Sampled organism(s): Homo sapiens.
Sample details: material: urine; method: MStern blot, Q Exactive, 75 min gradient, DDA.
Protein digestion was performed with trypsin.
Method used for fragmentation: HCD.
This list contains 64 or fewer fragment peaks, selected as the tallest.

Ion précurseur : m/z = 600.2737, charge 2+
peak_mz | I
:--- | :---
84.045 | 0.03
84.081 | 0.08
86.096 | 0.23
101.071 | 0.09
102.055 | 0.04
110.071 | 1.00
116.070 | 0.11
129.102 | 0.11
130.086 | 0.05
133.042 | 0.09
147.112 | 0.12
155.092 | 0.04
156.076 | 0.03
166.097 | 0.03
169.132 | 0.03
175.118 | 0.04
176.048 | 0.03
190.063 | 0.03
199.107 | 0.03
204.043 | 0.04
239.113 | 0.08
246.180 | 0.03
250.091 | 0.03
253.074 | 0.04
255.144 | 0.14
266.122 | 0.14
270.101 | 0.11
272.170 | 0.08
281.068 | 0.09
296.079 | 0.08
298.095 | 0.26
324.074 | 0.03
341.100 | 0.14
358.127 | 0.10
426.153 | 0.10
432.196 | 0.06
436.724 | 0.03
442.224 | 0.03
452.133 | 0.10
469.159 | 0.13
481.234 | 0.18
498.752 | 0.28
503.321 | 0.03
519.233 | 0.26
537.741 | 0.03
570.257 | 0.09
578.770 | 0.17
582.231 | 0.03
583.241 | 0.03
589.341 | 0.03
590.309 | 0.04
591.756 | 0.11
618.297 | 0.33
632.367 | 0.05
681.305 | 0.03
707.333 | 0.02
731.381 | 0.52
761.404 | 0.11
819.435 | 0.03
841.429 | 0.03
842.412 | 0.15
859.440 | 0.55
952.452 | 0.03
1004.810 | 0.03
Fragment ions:
Q-NH3 immonium: 84.045
L/I immonium: 86.096
Q immonium: 101.071
H immonium: 110.071
C(cam) immonium: 133.042
y1: 175.118
a1: 176.048
b1: 204.043
y2-NH3: 255.144
int(HQ): 266.122
y2: 272.170
b2: 341.100
y3: 432.196
b3-NH3: 452.133
b3: 469.159
y8++: 498.752
y4: 519.233
prec-NH3++: 591.756
y5: 618.297
b5: 681.305
y6: 731.381
y7-H2O: 841.429
y7-NH3: 842.412
y7: 859.440
Interpretation: (carb)-C(cam)HQLVSC(cam)PR
Conf.: 0.99
Alternatives: none close
PTMs: carbamylation on the N-terminus, carbamidomethylation on C1 and carbamidomethylation on C7 | Elemental formula: C47H78N18O15S2 | Monoisotopic mass: 1198.5335 Da | Mass error: -0.6 ppm | Matched intensity: 64% | Bonds covered: 8 of 8 | Observed mass: 1198.533 Da | Stretches of unproven order: none